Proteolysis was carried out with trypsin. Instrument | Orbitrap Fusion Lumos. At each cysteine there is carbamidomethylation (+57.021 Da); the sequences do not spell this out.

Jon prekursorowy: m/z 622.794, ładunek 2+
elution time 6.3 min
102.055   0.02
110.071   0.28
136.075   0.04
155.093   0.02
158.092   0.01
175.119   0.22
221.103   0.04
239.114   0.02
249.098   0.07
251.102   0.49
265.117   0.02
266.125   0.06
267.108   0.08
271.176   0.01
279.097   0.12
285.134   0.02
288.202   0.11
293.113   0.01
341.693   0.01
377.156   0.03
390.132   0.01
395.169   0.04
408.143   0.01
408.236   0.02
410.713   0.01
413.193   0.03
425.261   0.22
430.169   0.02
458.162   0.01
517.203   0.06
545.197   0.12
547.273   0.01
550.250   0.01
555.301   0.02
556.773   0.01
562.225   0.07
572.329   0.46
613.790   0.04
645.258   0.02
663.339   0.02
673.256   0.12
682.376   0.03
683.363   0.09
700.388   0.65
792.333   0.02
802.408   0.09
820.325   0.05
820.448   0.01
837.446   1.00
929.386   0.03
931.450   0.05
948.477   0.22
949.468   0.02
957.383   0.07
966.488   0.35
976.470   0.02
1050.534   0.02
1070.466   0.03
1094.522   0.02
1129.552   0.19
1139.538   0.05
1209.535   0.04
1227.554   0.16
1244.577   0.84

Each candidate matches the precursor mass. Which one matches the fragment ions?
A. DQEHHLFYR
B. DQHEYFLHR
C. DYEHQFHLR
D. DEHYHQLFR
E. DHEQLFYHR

C: DYEHQFHLR. Matches among the b and y ions: 3 for A, 7 for B, 15 for C, 5 for D and 3 for E.

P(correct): 99%
Explained peaks:
y1	175.119
y2	288.202
y3	425.261
y4	572.329
y5	700.388
y6	837.446
y7	966.488
y8	1129.552
b2	279.097
b3	408.143
b4	545.197
b5	673.256
b6	820.325
b7	957.383
b8	1070.466
y1-NH3	158.092
y2-NH3	271.176
y3-NH3	408.236
y4-NH3	555.301
y5-NH3	683.363
y6-NH3++	410.713
y7-H2O	948.477
y7-NH3	949.468
b3-H2O	390.132
a2	251.102
a4	517.203
a5	645.258
a6	792.333
a7	929.386
prec-H2O++	613.790
prec	1244.577
internal EH-CO	239.114
internal EH-H2O	249.098
internal YE-CO	265.117
internal HQ	266.125
internal EH	267.108
internal FH	285.134
internal YE	293.113
internal EHQ-H2O	377.156
internal EHQ	395.169
internal HQF	413.193
internal YEH	430.169
internal HQFH	550.250
E immonium	102.055
H immonium	110.071
Y immonium	136.075